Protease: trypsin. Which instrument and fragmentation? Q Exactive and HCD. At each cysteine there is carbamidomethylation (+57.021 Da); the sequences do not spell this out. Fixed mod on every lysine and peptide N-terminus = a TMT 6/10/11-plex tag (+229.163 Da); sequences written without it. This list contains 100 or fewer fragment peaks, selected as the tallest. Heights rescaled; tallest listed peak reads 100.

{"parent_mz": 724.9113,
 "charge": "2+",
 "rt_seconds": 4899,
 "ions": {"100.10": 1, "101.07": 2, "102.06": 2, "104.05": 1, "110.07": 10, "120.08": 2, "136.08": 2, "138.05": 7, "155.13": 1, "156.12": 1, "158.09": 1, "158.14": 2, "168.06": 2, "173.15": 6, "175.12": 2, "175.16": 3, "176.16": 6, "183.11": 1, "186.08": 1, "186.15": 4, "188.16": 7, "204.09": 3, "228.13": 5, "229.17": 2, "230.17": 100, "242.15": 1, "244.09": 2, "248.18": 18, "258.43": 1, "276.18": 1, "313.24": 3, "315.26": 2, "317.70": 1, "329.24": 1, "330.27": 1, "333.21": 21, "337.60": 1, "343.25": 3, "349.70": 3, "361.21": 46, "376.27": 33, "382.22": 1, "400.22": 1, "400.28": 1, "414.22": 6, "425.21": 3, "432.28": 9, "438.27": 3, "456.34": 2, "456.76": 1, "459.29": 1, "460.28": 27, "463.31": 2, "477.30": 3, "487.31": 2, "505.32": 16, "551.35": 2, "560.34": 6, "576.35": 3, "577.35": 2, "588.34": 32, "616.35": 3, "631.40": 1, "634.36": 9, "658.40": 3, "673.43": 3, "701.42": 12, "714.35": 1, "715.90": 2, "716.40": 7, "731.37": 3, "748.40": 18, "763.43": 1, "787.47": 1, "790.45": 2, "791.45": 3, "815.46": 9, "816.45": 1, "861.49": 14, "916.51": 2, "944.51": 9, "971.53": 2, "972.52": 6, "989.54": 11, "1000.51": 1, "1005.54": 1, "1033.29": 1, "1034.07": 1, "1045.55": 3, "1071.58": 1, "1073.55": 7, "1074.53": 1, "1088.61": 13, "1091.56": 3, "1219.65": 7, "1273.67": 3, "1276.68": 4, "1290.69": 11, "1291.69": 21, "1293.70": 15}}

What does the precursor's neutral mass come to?
1447.808 Da, the result of (m/z minus 1.00728) times 2.

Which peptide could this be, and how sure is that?
- MVQLNEEK | 99%

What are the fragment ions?
230.17 -> cleaved tag | 361.21 -> b1 | 376.27 -> y1 | 588.34 -> b3 | 460.28 -> b2 | 333.21 -> a1 | 748.40 -> y4 | 505.32 -> y2 | 861.49 -> y5 | 1088.61 -> y7 | 701.42 -> b4 | 989.54 -> y6 | 432.28 -> a2 | 944.51 -> b6 | 815.46 -> b5 | 634.36 -> y3 | 716.40 -> prec-NH3++ | 1073.55 -> b7 | 560.34 -> a3 | 972.52 -> y6-NH3 | 228.13 -> internal VQ | 673.43 -> a4 | 731.37 -> y4-NH3 | 616.35 -> y3-H2O | 1045.55 -> a7 | 971.53 -> y6-H2O | 487.31 -> y2-H2O | 916.51 -> a6 | 102.06 -> imm. E | 244.09 -> internal NE | 101.07 -> imm. Q | 715.90 -> prec-H2O++ | 104.05 -> imm. M | 787.47 -> a5 | 1071.58 -> y7-NH3 | 242.15 -> internal QL

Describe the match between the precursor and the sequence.
m/z calculated: 724.9128. Resulting error: -2.1 ppm.

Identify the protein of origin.
Golgb1 protein (Golgb1, B2RWW2), residues 915 to 922.